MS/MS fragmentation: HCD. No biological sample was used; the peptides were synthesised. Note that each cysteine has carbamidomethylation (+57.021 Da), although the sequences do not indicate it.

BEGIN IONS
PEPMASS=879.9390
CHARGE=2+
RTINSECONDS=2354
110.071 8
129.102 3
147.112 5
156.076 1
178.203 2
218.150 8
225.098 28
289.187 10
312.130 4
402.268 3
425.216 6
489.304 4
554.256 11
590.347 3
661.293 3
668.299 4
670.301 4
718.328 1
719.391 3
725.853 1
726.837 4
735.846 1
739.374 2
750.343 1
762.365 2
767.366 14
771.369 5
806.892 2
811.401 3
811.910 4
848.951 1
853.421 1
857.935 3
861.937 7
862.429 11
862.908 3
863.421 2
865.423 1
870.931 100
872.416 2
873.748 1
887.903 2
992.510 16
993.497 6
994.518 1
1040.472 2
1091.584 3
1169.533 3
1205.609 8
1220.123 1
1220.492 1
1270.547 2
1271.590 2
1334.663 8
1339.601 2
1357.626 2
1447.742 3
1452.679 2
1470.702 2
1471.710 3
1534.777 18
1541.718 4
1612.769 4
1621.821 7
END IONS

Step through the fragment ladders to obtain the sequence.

The precursor's neutral mass is 1757.863 Da, given m/z 879.9390 and charge 2+.

Reading from the C-terminal end, the y series starts at water plus a proton (19.018):
y1 147.112: +128.094 = K
y2 218.150: +71.038 = A
y3 289.187: +71.037 = A
y4 402.268: +113.081 = L/I
y5 489.304: +87.036 = S
y6 590.347: +101.043 = T
y7 719.391: +129.044 = E
y9 992.510: +273.119 = a gap consistent with C(+57.02) + L/I, or S + W
y10 1091.584: +99.074 = V
y11 1205.609: +114.025 = N
y12 1334.663: +129.054 = E
y13 1447.742: +113.079 = L/I
y14 1534.777: +87.035 = S
y15 1621.821: +87.044 = S
Going from the last y ion to the whole peptide (MH+): 137.05 = H

b series, read from the N-terminus, beginning at a proton (1.007):
b2 225.098: +224.091 = a gap consistent with H + S
b3 312.130: +87.032 = S
b4 425.216: +113.086 = L/I
b5 554.256: +129.040 = E
b6 668.299: +114.043 = N
b7 767.366: +99.067 = V
b9 1040.472: +273.106 = a gap consistent with C(+57.02) + L/I, or S + W
b10 1169.533: +129.061 = E
b12 1357.626: +188.093 = a gap consistent with S + T
b13 1470.702: +113.076 = L/I
b15 1612.769: +142.067 = possibly A + A
From the end of the b ladder to the whole peptide (MH+, less water): 128.09 = K

These steps get as far as HSSLENV<gap 273.106>ETSLAAK, leaving the gaps open. L is written for L/I.

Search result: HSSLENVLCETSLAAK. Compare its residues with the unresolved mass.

- LC[Carbamidomethyl]: calculated 273.115, observed 273.106
Calculated mass 1757.862 Da; observed 1757.863 Da.

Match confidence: 99%
Identified fragments: y1 at 147.112 | y2 at 218.150 | y3 at 289.187 | y4 at 402.268 | y5 at 489.304 | y6 at 590.347 | y7 at 719.391 | y9 at 992.510 | y10 at 1091.584 | y11 at 1205.609 | y12 at 1334.663 | y13 at 1447.742 | y14 at 1534.777 | y15 at 1621.821 | y15^2+ at 811.401 | b2 at 225.098 | b3 at 312.130 | b4 at 425.216 | b5 at 554.256 | b6 at 668.299 | b7 at 767.366 | b9 at 1040.472 | b10 at 1169.533 | b12 at 1357.626 | b13 at 1470.702 | b13^2+ at 735.846 | b14 at 1541.718 | b14^2+ at 771.369 | b15 at 1612.769 | b15^2+ at 806.892 | y1-H2O at 129.102 | b7-NH3 at 750.343 | b8-H2O at 862.429 | b8-NH3 at 863.421 | b12-H2O at 1339.601 | b12-H2O^2+ at 670.301 | b13-H2O at 1452.679 | b13-H2O^2+ at 726.837 | b14-H2O^2+ at 762.365 | a7 at 739.374 | parent-H2O^2+ at 870.931 | imm H at 110.071 | b13 isotope at 1471.710